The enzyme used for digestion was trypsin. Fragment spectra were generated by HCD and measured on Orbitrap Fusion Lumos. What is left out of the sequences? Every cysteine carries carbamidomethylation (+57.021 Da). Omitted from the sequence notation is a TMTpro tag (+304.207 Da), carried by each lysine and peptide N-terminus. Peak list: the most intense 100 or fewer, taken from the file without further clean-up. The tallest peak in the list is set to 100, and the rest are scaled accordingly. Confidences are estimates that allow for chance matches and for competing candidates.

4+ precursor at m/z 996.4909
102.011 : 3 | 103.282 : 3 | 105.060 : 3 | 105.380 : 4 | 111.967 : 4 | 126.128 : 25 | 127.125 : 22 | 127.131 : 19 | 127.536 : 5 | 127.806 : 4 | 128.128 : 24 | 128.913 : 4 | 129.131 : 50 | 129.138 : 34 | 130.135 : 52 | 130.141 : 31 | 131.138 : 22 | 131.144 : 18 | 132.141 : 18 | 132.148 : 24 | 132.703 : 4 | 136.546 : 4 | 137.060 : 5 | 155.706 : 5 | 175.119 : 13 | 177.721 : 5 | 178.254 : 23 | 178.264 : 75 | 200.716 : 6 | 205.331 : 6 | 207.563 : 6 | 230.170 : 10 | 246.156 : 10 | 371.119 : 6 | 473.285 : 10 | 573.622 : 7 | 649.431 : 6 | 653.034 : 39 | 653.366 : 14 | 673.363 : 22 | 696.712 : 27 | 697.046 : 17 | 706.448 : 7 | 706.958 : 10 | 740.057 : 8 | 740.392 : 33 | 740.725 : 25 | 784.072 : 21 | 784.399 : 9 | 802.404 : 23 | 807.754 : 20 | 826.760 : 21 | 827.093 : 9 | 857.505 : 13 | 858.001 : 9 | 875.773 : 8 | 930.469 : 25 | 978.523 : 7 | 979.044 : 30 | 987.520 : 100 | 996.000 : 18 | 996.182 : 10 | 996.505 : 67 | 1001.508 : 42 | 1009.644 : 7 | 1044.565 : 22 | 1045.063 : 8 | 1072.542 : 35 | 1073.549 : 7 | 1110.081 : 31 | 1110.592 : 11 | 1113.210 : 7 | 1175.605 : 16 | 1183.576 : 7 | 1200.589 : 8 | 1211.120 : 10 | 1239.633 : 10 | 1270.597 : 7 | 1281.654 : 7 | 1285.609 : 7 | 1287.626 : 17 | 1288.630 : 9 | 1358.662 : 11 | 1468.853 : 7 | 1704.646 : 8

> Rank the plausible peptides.
KKQDDADQDMMMAGM[Oxidation]ASQAAQEAELNAR
Reliability: fairly confident, 90%

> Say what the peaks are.
126.128 tag reporter
127.125 tag reporter
127.131 tag reporter
128.128 tag reporter
129.131 tag reporter
129.138 tag reporter
130.135 tag reporter
130.141 tag reporter
131.138 tag reporter
131.144 tag reporter
132.141 tag reporter
132.148 tag reporter
175.119 y1
246.156 y2
473.285 y4
649.431 b3++
653.034 b9+++
653.366 b9+++ M+1
673.363 y6
696.712 b10+++
697.046 b10+++ M+1
706.958 b4++
740.392 b11+++
740.725 b11+++ M+1
784.072 b12+++
784.399 b12+++ M+1
802.404 y7
807.754 b13+++
826.760 b14+++
827.093 b14+++ M+1
857.505 b7++
858.001 b7++ M+1
875.773 b15+++
930.469 y8
979.044 b9++
1001.508 y9
1044.565 b10++
1045.063 b10++ M+1
1072.542 y10
1073.549 y10 M+1
1110.081 b11++
1110.592 b11++ M+1
1175.605 b12++
1183.576 y11-NH3
1200.589 y11
1211.120 b13++
1239.633 b14++
1270.597 y12-NH3
1287.626 y12
1288.630 y12 M+1
1358.662 y13

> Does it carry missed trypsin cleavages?
Yes, 2; the enzyme did not cut after K1 and K2.

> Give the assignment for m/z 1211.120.
For m/z 1211.120, the assignment is b13++: the first 13 residues (KKQDDADQDMMMA), charge 2+.

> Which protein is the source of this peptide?
Laminin subunit gamma-1 (Lamc1, F8VQJ3), residues 1475 to 1502.